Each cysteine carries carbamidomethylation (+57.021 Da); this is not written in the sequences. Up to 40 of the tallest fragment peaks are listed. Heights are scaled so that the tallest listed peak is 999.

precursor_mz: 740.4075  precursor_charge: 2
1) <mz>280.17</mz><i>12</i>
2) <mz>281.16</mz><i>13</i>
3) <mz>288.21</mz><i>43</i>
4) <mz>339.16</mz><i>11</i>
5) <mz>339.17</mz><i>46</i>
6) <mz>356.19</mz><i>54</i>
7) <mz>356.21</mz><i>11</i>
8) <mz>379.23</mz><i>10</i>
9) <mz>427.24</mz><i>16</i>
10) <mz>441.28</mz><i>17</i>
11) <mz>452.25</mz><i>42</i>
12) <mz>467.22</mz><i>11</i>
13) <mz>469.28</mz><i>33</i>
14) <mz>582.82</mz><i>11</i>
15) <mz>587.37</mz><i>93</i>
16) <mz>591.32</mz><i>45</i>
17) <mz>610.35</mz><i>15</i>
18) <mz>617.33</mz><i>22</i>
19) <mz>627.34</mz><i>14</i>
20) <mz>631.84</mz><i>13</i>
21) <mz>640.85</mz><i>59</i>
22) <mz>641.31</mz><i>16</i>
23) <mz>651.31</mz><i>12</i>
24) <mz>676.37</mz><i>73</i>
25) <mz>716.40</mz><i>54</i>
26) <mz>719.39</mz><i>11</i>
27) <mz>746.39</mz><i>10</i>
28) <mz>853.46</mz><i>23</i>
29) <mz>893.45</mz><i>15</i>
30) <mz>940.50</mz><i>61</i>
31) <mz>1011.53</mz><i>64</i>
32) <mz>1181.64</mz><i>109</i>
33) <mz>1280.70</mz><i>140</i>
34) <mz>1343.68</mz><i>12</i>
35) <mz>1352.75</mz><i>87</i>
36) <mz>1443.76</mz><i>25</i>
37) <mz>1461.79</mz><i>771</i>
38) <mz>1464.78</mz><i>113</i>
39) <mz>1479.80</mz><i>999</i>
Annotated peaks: y2 +LR at 288.21, y4 +WI at 587.37, y5 +E at 716.40, y6 +H at 853.46, y6²⁺ at 427.24, y7 +S at 940.50, y8 +A at 1011.53, y10 +GL at 1181.64, y10²⁺ at 591.32, y11 +V at 1280.70, y11²⁺ at 640.85, y12²⁺ +A at 676.37, b4 at 356.19, b5 +L at 469.28, b7 +AS at 627.34, b9 +HE at 893.45, y10-NH3²⁺ at 582.82, b5-NH3 at 452.25, b8-H2O at 746.39, a5 at 441.28, precursor at 1479.80
Best candidate: QAVGLASHEWILR
Conf.: 0.99
Modified residues: none
Chemical formula: C67H106N20O18
Calculated monoisotopic mass: 1478.7994 Da
Error: +0.7 ppm
Matched intensity: 62%
Bond coverage: 10 of 12
From protein: Glycosyl transferase family 2 (Amuc_0632, B2UPJ2)
Species: Akkermansia muciniphila
Measured neutral mass: 1478.800 Da
Order not fixed by the main ion series: W10-I11, L12-R13

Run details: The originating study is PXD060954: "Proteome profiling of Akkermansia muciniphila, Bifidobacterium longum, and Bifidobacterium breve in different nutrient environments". This sample is of Akkermansia muciniphila ATCC BAA-835 origin. Conditions of this sample: strain: ATCC BAA-835; treatment: monoculture; medium: BHI base medium; material: cell pellet; time: 24 h. Proteins were cut into peptides with trypsin. The measurements were made on timsTOF Pro.